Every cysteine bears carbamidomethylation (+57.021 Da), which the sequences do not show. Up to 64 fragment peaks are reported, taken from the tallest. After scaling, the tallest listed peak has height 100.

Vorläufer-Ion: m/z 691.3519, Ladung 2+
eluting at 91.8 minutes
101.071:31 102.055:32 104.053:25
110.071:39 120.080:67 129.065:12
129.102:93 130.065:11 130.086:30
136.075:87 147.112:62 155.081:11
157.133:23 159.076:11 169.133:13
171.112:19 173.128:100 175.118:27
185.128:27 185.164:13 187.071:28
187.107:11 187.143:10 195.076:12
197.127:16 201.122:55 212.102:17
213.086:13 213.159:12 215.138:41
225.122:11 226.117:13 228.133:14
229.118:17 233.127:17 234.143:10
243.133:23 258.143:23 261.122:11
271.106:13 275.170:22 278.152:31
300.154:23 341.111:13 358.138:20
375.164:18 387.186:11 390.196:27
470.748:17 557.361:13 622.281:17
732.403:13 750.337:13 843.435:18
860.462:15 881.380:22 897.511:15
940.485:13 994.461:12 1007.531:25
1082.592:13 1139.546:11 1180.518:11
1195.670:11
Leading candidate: NPYFQNNIIMK, probability 0.99
Mods: none; Matched intensity: 38%; Protein's organism: Sparus aurata; Measured neutral mass: 1380.689 Da
Fragment annotation:
129.102,y1-H2O
136.075,Imm-Y
120.080,Imm-F
147.112,y1
278.152,y2
101.071,Imm-Q
130.086,y1-NH3
104.053,Imm-M
1007.531,y8
358.138,b3-NH3
375.164,b3
843.435,y7-NH3
212.102,b2
860.462,y7
732.403,y6
195.076,b2-NH3
261.122,y2-NH3

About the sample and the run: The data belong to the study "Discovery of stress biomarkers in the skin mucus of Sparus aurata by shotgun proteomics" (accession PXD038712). The specimen is from Sparus aurata. Sample details: material: skin mucus; treatment: repeated net-handling. Protease for the digest: trypsin. MS instrument: Q Exactive.